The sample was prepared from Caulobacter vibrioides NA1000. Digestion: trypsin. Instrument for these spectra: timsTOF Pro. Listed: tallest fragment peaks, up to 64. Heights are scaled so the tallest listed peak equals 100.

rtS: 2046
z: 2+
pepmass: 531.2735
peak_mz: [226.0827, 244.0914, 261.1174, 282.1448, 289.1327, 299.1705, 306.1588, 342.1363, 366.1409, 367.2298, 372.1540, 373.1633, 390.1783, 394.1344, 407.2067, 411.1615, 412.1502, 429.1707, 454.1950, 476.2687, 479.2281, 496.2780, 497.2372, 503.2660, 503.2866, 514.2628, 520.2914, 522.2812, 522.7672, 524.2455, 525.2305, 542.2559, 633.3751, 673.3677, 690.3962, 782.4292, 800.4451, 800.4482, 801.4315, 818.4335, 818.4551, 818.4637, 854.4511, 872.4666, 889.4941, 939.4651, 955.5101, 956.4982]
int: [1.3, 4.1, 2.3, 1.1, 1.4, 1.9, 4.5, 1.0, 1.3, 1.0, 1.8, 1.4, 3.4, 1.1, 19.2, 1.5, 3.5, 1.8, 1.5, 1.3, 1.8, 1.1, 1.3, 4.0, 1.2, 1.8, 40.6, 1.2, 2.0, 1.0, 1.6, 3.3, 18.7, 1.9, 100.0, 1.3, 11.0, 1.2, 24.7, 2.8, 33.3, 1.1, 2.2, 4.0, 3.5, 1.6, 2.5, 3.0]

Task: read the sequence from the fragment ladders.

Since the precursor at m/z 531.2735 has charge 2+, its neutral mass is 1060.532 Da.

With water plus a proton (19.018) as the starting point, the y ladder from the C-terminus reads:
y2 306.1588: +287.1410 = a gap that may be M + R, or T + W (this step gives no order)
y3 407.2067: +101.0479 = T
y4 520.2914: +113.0847 = L/I
y5 633.3751: +113.0837 = L/I
y6 690.3962: +57.0211 = G
y7 818.4551: +128.0589 = Q
y8 889.4941: +71.0390 = A
Spacing between the final y ion and MH+: 172.05 = a gap that may be D + G (this step gives no order)

The b series goes from the N-terminus, and its starting value is a proton (1.007):
b(n) 244.0914: +243.0841 = a gap that may be D + Q, or E + N, or G + W (this step gives no order)
b(n) 372.1540: +128.0626 = Q
b(n) 429.1707: +57.0167 = G
b(n) 542.2559: +113.0852 = L/I

Reading, N- to C-terminus: [gap 172.05]AQGLLT[gap 287.1410] (unresolved stretches are given as masses). Leu and Ile weigh the same, so both are written L.

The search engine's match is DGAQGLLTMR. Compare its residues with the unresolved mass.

- DG: calculated 172.048, observed 172.05
- MR: calculated 287.142, observed 287.1410
Its calculated mass is 1060.534 Da, and the precursor gives 1060.532.

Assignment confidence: high, 99%
What each peak is: 226.0827: b3-H2O; 244.0914: b3; 289.1327: y2-NH3; 299.1705: QGL internal; 306.1588: y2; 372.1540: b4; 390.1783: y3-NH3; 407.2067: y3; 411.1615: b5-H2O; 412.1502: b5-NH3; 429.1707: b5; 503.2660: y4-NH3; 514.2628: a6; 520.2914: y4; 524.2455: b6-H2O; 525.2305: b6-NH3; 542.2559: b6; 633.3751: y5; 673.3677: y6-NH3; 690.3962: y6; 800.4451: y7-H2O; 801.4315: y7-NH3; 818.4551: y7; 872.4666: y8-NH3; 889.4941: y8